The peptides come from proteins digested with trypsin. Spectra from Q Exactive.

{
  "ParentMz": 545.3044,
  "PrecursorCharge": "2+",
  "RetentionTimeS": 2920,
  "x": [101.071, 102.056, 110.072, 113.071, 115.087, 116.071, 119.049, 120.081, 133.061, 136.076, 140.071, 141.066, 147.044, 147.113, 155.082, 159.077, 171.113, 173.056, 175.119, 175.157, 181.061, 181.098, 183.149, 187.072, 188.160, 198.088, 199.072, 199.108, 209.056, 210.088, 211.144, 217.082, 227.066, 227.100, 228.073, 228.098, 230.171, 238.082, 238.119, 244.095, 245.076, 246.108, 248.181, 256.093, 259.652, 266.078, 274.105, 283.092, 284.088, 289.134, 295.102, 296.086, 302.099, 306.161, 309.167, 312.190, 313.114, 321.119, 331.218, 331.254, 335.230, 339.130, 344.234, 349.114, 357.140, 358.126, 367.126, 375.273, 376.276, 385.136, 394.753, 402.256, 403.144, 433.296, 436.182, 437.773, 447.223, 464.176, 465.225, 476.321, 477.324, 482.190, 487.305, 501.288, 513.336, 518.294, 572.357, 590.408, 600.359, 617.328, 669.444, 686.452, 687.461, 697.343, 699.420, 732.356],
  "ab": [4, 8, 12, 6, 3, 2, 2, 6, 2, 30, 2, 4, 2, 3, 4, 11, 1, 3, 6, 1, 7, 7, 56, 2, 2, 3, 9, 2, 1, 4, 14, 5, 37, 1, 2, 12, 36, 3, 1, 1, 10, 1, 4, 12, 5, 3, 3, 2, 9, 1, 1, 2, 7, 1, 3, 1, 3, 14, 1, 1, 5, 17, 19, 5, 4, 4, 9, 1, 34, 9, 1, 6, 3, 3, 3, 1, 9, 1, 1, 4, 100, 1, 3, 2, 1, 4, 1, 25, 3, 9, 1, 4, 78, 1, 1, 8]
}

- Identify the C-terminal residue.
  K, lysine.

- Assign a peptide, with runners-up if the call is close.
  EDGTPITK[+229.1629] (99%)

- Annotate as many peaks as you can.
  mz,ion
376.28,y1
477.32,y2
590.41,y3
687.46,y4
344.23,y4²⁺
245.08,b2
302.10,b3
403.14,b4
669.44,y4-H2O
335.23,y4-H2O²⁺
227.07,b2-H2O
284.09,b3-H2O
385.14,b4-H2O
482.19,b5-H2O
102.06,a1
217.08,a2
274.11,a3
141.07,internal-GT-H2O
159.08,internal-GT
171.11,internal-TP-CO
173.06,internal-DG
181.10,internal-TP-H2O
183.15,internal-PI-CO
199.11,internal-TP
211.14,internal-PI
312.19,internal-TPI
230.17,whole tag

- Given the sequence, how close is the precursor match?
  Expected m/z 545.3031; deviation +2.4 ppm.

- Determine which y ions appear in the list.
  y1, y2, y3 and y4.